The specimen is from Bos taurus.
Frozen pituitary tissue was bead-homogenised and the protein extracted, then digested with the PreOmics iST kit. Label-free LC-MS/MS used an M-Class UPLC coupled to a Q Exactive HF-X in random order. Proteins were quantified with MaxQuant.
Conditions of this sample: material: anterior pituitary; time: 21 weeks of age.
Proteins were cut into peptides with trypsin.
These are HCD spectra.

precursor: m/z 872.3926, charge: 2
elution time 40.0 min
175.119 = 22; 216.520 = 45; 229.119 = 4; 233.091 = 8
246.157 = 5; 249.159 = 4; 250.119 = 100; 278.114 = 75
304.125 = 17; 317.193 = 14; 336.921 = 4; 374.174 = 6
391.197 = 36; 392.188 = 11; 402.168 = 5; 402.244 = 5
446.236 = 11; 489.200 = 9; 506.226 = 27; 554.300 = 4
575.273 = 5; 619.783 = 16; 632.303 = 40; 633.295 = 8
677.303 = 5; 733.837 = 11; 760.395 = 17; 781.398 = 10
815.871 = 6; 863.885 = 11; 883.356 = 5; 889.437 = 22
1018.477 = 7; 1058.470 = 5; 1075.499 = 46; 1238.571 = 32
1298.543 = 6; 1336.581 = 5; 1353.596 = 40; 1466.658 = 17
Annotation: 175.119: y1 | 246.157: y2 | 317.193: y3 | 446.236: y4 | 575.273: y5 | 632.303: y6 | 760.395: y7 | 889.437: y8 | 1018.477: y9 | 1075.499: y10 | 1238.571: y11 | 619.783: y11²⁺ | 1353.596: y12 | 677.303: y12²⁺ | 1466.658: y13 | 733.837: y13²⁺ | 278.114: b2 | 391.197: b3 | 506.226: b4 | 1298.543: b11 | 1058.470: y10-NH3 | 1336.581: y12-NH3 | 374.174: b3-NH3 | 489.200: b4-NH3 | 250.119: a2 | 863.885: p-NH3²⁺ | 229.119: LD internal
Leading candidate: NYLDYGEEKGEEAAR [near certain, 99%]
Theoretical neutral mass: 1742.7748 Da
Precursor error: -2.4 ppm
Matched intensity: 82%
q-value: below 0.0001
From protein: Secretogranin-1 (CHGB, P23389)
Residues: 437-451
Protein's organism: Bos taurus
Measured neutral mass: 1742.771 Da